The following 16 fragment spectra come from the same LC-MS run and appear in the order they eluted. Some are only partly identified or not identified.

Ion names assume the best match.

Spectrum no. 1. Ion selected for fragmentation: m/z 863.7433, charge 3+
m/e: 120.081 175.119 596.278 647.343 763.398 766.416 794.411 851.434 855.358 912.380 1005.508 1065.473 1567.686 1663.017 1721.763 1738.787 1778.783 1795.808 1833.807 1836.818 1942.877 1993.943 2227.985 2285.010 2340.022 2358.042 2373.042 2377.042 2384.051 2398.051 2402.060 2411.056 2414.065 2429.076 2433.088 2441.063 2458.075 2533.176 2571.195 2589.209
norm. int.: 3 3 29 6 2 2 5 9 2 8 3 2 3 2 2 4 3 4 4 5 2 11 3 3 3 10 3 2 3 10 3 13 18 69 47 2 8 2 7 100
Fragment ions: {"y1": 175.119, "y6": 596.278, "y9": 855.358, "y10": 912.380, "y18": 1738.787, "y19": 1795.808, "y20": 1942.877, "y24": 2227.985, "b5": 647.343, "b6": 794.411, "b7": 851.434, "b9": 1005.508, "b19": 1993.943, "y11-NH3": 1065.473, "y16-NH3": 1567.686, "y18-NH3": 1721.763, "y19-NH3": 1778.783, "a6": 766.416, "prec": 2589.209, "F immonium": 120.081}
Leading candidate: (tmtpro)-GGGGNFGPGPGSNFR(me)GGSDGYGSGR
Probability correct: 0.40
Other contenders: -

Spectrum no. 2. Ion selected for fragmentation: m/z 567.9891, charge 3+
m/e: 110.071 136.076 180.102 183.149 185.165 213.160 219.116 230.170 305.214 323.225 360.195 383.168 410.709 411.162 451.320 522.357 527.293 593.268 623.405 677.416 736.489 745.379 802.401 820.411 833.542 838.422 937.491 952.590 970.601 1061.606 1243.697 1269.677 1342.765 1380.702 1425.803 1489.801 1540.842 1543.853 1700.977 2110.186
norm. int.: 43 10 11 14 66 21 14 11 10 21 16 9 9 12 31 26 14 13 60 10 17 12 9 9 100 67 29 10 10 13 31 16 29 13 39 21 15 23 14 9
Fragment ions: {"y1": 451.320, "y2": 522.357, "y3": 623.405, "y4": 736.489, "y5": 833.542, "y6": 970.601, "y9": 1243.697, "y10": 1342.765, "y11": 1489.801, "b2": 213.160, "b3": 360.195, "y6-H2O": 952.590, "y11-CH4SO": 1425.803, "a2": 185.165, "internal-TGDH": 411.162, "H immonium": 110.071, "tag ion": 305.214}
Leading candidate: VIM(ox)VTGDHPITAK(tmtpro)
Probability correct: 0.99
Other contenders: -
Molecular formula: C69[13C]7H129N17[15N]2O22S | Calculated mass: 1700.9456 Da | Mass error: -0.1 ppm | Bonds covered: 9 of 12 | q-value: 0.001

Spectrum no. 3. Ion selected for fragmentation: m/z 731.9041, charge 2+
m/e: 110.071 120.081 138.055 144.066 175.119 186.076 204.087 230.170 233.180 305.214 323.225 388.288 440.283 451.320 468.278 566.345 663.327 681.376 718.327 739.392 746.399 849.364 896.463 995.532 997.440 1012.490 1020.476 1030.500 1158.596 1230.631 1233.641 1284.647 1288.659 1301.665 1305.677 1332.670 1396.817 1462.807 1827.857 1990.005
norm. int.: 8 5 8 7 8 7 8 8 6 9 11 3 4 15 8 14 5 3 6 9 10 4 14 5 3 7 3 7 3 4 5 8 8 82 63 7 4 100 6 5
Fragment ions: {"y1": 451.320, "b4": 739.392, "b7": 1012.490, "prec": 1462.807, "tag ion": 305.214}
Leading candidate: (tmtpro)-SIPDGSEK(tmtpro) with a sodium ion in place of a proton (+21.982 Da) (unlocalised)
Probability correct: 0.30
Other contenders: -

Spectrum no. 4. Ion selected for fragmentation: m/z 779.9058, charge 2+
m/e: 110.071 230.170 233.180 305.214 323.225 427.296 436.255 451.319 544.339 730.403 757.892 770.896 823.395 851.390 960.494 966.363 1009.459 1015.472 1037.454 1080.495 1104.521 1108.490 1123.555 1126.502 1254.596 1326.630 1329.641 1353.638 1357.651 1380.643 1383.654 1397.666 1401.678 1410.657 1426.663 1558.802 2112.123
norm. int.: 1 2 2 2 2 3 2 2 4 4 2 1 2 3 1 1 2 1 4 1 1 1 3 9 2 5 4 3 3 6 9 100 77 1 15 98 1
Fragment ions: {"y1": 451.319, "y4": 730.403, "y6": 960.494, "y7": 1123.555, "b1": 436.255, "b6": 1037.454, "b7": 1108.490, "a6": 1009.459, "a7": 1080.495, "prec-H2O^2+": 770.896, "prec": 1558.802, "tag ion": 305.214}
Leading candidate: (tmtpro)-MYTEGEAK(tmtpro) and a sodium ion in place of a proton (+21.982 Da), position not fixed by the fragments
Probability correct: 0.40
Other contenders: -

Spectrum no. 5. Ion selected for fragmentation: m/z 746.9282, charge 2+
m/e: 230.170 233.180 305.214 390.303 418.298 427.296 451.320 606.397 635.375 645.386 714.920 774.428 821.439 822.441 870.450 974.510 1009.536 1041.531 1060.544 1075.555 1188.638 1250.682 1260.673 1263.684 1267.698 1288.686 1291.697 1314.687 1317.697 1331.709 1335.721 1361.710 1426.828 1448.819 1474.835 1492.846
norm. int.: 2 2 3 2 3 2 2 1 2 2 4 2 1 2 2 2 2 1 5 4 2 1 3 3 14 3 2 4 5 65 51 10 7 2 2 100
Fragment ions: {"y1": 451.320, "y4": 774.428, "y6": 974.510, "y7": 1075.555, "b1": 418.298, "b5": 870.450, "a1": 390.303, "prec": 1492.846, "tag ion": 305.214}
Leading candidate: (tmtpro)-ITAEEATK(tmtpro) with a sodium ion in place of a proton (+21.982 Da); the site is not settled
Probability correct: 0.40
Other contenders: -

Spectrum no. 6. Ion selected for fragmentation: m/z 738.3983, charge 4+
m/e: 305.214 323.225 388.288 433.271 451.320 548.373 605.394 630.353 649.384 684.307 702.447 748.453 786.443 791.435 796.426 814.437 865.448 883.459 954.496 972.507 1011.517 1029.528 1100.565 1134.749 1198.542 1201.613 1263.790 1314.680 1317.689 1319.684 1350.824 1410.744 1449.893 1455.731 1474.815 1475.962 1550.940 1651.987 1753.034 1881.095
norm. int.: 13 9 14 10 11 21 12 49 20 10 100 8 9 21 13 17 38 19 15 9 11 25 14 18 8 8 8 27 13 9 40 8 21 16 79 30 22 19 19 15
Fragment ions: {"y1": 451.320, "y2": 548.373, "y3": 605.394, "y4": 702.447, "y5": 1134.749, "y6": 1263.790, "y7": 1350.824, "y8": 1449.893, "y9": 1550.940, "y10": 1651.987, "y11": 1753.034, "y13": 1881.095, "b1": 433.271, "b10": 1198.542, "b4-H3PO4": 630.353, "b6-H3PO4": 814.437, "b8-H3PO4": 972.507, "b9-H3PO4": 1029.528, "b10-H3PO4": 1100.565, "b11-H3PO4": 1201.613, "internal-SEK(tmtpro)": 649.384, "internal-VSEK(tmtpro)": 748.453, "tag ion": 305.214}
Leading candidate: (tmtpro)-QAS(ph)GPSSAGATTTVSEK(tmtpro)PGPK(tmtpro)
Probability correct: 0.85
Other contenders: (tmtpro)-QASGPS(ph)SAGATTTVSEK(tmtpro)PGPK(tmtpro) 0.05
Molecular formula: C105[13C]21H212N27[15N]6O44P | Calculated mass: 2949.5630 Da | Mass error: +0.4 ppm | Bonds covered: 13 of 20 | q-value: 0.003 | Organism: Rattus norvegicus

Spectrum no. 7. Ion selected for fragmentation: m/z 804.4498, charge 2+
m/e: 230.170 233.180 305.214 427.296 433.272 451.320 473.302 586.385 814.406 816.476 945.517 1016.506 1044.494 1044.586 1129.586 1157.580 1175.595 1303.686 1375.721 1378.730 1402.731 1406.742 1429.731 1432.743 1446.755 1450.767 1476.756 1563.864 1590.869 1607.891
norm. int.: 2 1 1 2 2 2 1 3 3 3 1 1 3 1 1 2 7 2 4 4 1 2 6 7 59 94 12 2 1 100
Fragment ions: {"y1": 451.320, "y4": 816.476, "y5": 945.517, "y6": 1044.586, "b1": 433.272, "b6": 1044.494, "b7": 1157.580, "a6": 1016.506, "a7": 1129.586, "prec": 1607.891, "tag ion": 305.214}
Leading candidate: (tmtpro)-QMVETELK(tmtpro) with a sodium ion in place of a proton (+21.982 Da); the site is not settled
Probability correct: 0.40
Other contenders: -

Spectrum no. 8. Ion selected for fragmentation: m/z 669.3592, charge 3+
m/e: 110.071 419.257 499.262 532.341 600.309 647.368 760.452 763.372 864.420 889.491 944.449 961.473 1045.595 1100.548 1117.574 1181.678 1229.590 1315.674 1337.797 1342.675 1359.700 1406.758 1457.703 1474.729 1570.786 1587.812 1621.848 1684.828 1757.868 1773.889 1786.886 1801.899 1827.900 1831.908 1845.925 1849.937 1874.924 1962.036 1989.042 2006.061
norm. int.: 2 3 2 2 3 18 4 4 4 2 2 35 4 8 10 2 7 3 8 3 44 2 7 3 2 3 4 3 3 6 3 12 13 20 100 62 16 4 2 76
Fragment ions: {"y4": 499.262, "y5": 600.309, "y6": 763.372, "y7": 864.420, "y8": 961.473, "y9": 1117.574, "y11": 1359.700, "y12": 1474.729, "y13": 1587.812, "b1": 419.257, "b2": 532.341, "b3": 647.368, "b4": 760.452, "b5": 889.491, "b6": 1045.595, "b9": 1406.758, "b11": 1621.848, "y8-NH3": 944.449, "y9-NH3": 1100.548, "y10-NH3": 1229.590, "y11-NH3": 1342.675, "y12-NH3": 1457.703, "y13-NH3": 1570.786, "prec": 2006.061}
Leading candidate: (tmtpro)-NLDIERPTYTNLN(-nh3)R
Probability correct: 0.55
Other contenders: (tmtpro)-NLDIERPTYTN(-nh3)LNR 0.15

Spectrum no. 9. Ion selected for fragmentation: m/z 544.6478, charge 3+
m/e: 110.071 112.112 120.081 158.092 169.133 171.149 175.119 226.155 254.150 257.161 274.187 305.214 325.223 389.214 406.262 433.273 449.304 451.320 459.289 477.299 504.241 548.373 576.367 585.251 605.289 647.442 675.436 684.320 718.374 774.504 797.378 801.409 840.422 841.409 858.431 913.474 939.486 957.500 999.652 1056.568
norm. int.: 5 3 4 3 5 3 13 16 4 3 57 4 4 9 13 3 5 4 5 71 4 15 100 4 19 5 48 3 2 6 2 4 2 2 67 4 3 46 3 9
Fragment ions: {"y1": 175.119, "y2": 274.187, "y3": 389.214, "y4": 504.241, "y5": 605.289, "y6": 718.374, "y7": 801.409, "y8": 858.431, "y9": 957.500, "y10": 1056.568, "b1": 406.262, "b2": 477.299, "b3": 576.367, "b4": 675.436, "b5": 774.504, "y1-NH3": 158.092, "y2-NH3": 257.161, "y8-H2O": 840.422, "y8-NH3": 841.409, "y9-H2O": 939.486, "b2-H2O": 459.289, "a2": 449.304, "a3": 548.373, "a4": 647.442, "internal-GT(-h2o)I": 254.150, "tag ion": 305.214}
Leading candidate: (tmtpro)-TAVVVGT(-h2o)ITDDVR
Probability correct: 0.90
Other contenders: -
Molecular formula: C65[13C]7H123N17[15N]2O23 | Calculated mass: 1630.9215 Da | Mass error: +0.1 ppm | Bonds covered: 12 of 12 | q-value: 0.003

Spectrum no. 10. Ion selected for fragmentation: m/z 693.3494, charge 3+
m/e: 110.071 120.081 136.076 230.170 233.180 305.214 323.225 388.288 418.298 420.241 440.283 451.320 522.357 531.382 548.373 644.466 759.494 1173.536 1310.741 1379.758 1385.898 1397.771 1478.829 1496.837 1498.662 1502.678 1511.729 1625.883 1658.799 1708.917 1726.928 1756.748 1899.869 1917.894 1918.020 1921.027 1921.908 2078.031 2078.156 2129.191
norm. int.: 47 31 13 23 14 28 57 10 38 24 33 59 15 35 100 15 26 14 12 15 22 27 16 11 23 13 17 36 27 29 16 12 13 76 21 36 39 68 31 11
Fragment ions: {"y1": 451.320, "y2": 522.357, "y11": 1511.729, "y12": 1658.799, "b1": 420.241, "b8": 1173.536, "prec": 2078.031, "F immonium": 120.081, "Y immonium": 136.076, "tag ion": 305.214}
Leading candidate: (tmtpro)-DFPGLSDDYYGAK(tmtpro) with a sodium ion in place of a proton (+21.982 Da) (unlocalised)
Probability correct: 0.40
Other contenders: -

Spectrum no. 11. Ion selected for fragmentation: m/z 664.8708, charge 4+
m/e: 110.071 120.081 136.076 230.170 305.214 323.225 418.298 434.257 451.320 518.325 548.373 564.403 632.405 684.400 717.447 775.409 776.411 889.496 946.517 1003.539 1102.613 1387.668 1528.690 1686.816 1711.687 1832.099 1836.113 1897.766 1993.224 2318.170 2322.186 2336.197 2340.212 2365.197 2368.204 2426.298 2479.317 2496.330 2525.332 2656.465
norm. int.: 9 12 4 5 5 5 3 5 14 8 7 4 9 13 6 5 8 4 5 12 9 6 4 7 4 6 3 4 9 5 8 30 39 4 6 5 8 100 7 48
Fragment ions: {"y1": 451.320, "b1": 434.257, "b12": 1686.816, "prec": 2656.465, "F immonium": 120.081, "tag ion": 305.214}
Leading candidate: (tmtpro)-EIQGLFEEDIADK(tmtpro)SK(tmtpro) with a sodium ion in place of a proton (+21.982 Da) (unlocalised)
Probability correct: 0.40
Other contenders: -

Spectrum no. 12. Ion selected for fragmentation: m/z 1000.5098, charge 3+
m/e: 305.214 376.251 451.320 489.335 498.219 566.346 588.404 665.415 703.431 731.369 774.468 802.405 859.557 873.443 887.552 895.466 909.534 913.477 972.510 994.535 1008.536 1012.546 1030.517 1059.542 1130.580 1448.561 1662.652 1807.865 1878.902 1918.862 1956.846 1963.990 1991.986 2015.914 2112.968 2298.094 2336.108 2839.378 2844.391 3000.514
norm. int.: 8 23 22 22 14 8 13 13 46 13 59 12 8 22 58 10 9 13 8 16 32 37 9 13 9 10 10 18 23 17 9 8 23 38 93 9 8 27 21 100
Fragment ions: {"y1": 451.320, "y2": 566.346, "y3": 665.415, "y6": 1008.536, "y14": 1918.862, "y15": 2015.914, "y16": 2112.968, "b1": 376.251, "b2": 489.335, "b3": 588.404, "b4": 703.431, "b5": 774.468, "b6": 887.552, "b14": 1807.865, "b15": 1878.902, "b16": 1991.986, "a6": 859.557, "a16": 1963.990, "tag ion": 305.214}
Leading candidate: (tmtpro)-AIVDALPPPC(cam)ESAC(cam)ALPMDVDK(tmtpro) with a sodium ion in place of a proton (+21.982 Da) (unlocalised)
Probability correct: 0.90
Other contenders: -
Organism: Rattus norvegicus

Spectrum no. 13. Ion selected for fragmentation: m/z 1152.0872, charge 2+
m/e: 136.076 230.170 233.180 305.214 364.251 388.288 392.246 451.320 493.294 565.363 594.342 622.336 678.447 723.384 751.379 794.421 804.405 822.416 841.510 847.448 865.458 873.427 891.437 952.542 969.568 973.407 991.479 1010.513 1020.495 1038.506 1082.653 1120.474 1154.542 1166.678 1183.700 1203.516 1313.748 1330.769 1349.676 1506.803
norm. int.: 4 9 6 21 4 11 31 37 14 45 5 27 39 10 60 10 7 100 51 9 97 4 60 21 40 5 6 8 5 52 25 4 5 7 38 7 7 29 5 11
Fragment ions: {"y1": 451.320, "y2": 565.363, "y3": 678.447, "y4": 841.510, "y5": 969.568, "y6": 1082.653, "y7": 1183.700, "y8": 1330.769, "b1": 392.246, "b2": 493.294, "b3": 622.336, "b4": 751.379, "b5": 822.416, "b6": 973.407, "b7": 1120.474, "y5-NH3": 952.542, "y7-NH3": 1166.678, "y8-NH3": 1313.748, "b5-H2O": 804.405, "b8-H2O": 1203.516, "a1": 364.251, "a3": 594.342, "a4": 723.384, "a5": 794.421, "Y immonium": 136.076, "tag ion": 305.214}
Leading candidate: (tmtpro)-STEEAC(triox)FTLQYLNK(tmtpro)
Probability correct: 0.90
Other contenders: -
Molecular formula: C88[13C]14H161N19[15N]4O34S | Calculated mass: 2302.1648 Da | Mass error: -2.2 ppm | Bonds covered: 13 of 13 | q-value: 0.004 | Organism: Rattus norvegicus

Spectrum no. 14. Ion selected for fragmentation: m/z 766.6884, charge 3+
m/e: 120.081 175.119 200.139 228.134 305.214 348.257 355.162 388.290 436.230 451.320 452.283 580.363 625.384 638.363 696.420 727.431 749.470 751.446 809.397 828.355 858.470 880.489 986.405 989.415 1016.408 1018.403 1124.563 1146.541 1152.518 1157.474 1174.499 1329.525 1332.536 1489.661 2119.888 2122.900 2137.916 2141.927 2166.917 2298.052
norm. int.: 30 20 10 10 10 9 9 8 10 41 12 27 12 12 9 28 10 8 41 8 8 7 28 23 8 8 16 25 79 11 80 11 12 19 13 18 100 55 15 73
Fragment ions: {"y1": 175.119, "y3": 436.230, "y6": 809.397, "y9": 1152.518, "b1": 452.283, "b2": 638.363, "b3": 751.446, "b4": 880.489, "b6": 1146.541, "b9": 1489.661, "prec": 2298.052, "F immonium": 120.081, "tag ion": 305.214}
Leading candidate: (tmtpro)-FWIEEDPMDIMEFNR plus a sodium ion in place of a proton (+21.982 Da), site not determined
Probability correct: 0.90
Other contenders: -
Organism: Rattus norvegicus

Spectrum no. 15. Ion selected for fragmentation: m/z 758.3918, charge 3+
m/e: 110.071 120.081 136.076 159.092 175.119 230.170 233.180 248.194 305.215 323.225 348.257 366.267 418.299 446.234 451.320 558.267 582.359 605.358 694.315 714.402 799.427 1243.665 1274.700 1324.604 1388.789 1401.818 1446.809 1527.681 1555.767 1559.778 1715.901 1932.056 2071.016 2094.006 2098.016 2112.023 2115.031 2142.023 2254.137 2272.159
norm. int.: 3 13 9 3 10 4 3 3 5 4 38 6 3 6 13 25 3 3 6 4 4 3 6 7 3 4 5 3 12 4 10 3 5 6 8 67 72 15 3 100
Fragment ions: none
Leading candidate: none found

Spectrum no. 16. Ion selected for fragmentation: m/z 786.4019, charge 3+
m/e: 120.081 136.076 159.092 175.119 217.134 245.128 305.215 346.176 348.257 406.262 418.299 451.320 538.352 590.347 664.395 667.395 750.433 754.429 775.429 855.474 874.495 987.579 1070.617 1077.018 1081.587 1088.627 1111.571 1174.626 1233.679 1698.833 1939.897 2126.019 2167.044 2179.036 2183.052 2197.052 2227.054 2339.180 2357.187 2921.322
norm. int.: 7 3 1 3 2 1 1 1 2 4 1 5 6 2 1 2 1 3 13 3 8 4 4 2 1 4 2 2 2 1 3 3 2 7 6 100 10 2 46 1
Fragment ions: {"y1": 175.119, "y10": 1111.571, "y18": 1939.897, "b1": 418.299, "b5": 750.433, "b13": 1698.833, "prec": 2357.187, "F immonium": 120.081, "W immonium": 159.092, "tag ion": 305.215}
Leading candidate: (tmtpro)-LSASSLTMESFAFLWAGGR with a sodium ion in place of a proton (+21.982 Da); the site is not settled
Probability correct: 0.40
Other contenders: -

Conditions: Origin (species): Rattus norvegicus. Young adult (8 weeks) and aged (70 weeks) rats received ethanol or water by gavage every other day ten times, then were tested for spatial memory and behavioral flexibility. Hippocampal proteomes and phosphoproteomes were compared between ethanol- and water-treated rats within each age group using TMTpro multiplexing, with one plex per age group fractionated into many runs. Conditions of this sample: material: hippocampus; time: aged (70 weeks old at start); tmt mix: ethanol gavage and water gavage rats; fraction: 23. Digestion of the proteins employed trypsin. Acquisition was done on Q Exactive HF.